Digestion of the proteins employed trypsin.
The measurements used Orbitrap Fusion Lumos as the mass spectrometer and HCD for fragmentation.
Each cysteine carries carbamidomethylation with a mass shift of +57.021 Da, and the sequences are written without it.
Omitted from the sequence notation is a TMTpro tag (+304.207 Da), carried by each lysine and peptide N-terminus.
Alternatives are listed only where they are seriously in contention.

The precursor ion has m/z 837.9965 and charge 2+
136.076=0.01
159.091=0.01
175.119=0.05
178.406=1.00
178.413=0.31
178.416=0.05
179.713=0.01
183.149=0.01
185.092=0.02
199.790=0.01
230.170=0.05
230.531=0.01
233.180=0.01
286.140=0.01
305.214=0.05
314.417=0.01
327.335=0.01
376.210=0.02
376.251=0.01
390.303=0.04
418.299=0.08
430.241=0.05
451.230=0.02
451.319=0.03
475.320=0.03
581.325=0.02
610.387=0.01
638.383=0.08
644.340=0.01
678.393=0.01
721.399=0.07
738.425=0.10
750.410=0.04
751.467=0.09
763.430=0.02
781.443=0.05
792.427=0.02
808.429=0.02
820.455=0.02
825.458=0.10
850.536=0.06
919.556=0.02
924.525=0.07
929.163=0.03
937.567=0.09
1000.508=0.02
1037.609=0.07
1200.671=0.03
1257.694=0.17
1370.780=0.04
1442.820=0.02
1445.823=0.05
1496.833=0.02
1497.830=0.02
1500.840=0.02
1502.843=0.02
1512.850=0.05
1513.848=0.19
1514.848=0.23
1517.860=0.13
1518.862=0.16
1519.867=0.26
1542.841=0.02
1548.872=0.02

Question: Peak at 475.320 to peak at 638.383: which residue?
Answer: The match is tyrosine (Y): gap 163.063, residue mass 163.063.

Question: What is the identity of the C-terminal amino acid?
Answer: Arginine (R).

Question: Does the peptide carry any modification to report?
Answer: Negative.

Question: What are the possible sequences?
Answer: LGYLVSPPQQIR - 99%

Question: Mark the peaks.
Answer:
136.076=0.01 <immonium Y>
159.091=0.01 <n/a>
175.119=0.05 <y1>
178.406=1.00 <n/a>
178.413=0.31 <n/a>
178.416=0.05 <n/a>
179.713=0.01 <n/a>
183.149=0.01 <n/a>
185.092=0.02 <n/a>
199.790=0.01 <n/a>
230.170=0.05 <n/a>
230.531=0.01 <n/a>
233.180=0.01 <n/a>
286.140=0.01 <n/a>
305.214=0.05 <intact tag>
314.417=0.01 <n/a>
327.335=0.01 <n/a>
376.210=0.02 <n/a>
376.251=0.01 <n/a>
390.303=0.04 <a1>
418.299=0.08 <b1>
430.241=0.05 <n/a>
451.230=0.02 <int. PPQQ>
451.319=0.03 <n/a>
475.320=0.03 <b2>
581.325=0.02 <n/a>
610.387=0.01 <a3>
638.383=0.08 <b3>
644.340=0.01 <n/a>
678.393=0.01 <n/a>
721.399=0.07 <y6-NH3>
738.425=0.10 <y6>
750.410=0.04 <n/a>
751.467=0.09 <b4>
763.430=0.02 <n/a>
781.443=0.05 <n/a>
792.427=0.02 <n/a>
808.429=0.02 <y7-NH3>
820.455=0.02 <n/a>
825.458=0.10 <y7>
850.536=0.06 <b5>
919.556=0.02 <b6-H2O>
924.525=0.07 <y8>
929.163=0.03 <n/a>
937.567=0.09 <b6>
1000.508=0.02 <n/a>
1037.609=0.07 <y9>
1200.671=0.03 <y10>
1257.694=0.17 <y11>
1370.780=0.04 <n/a>
1442.820=0.02 <n/a>
1445.823=0.05 <n/a>
1496.833=0.02 <n/a>
1497.830=0.02 <n/a>
1500.840=0.02 <n/a>
1502.843=0.02 <n/a>
1512.850=0.05 <n/a>
1513.848=0.19 <n/a>
1514.848=0.23 <n/a>
1517.860=0.13 <n/a>
1518.862=0.16 <n/a>
1519.867=0.26 <n/a>
1542.841=0.02 <n/a>
1548.872=0.02 <n/a>

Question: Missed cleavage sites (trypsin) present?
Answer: Zero missed sites.

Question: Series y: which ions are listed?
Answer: y1, y6, y7, y8, y9, y10 and y11.

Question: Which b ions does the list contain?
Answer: b1, b2, b3, b4, b5 and b6.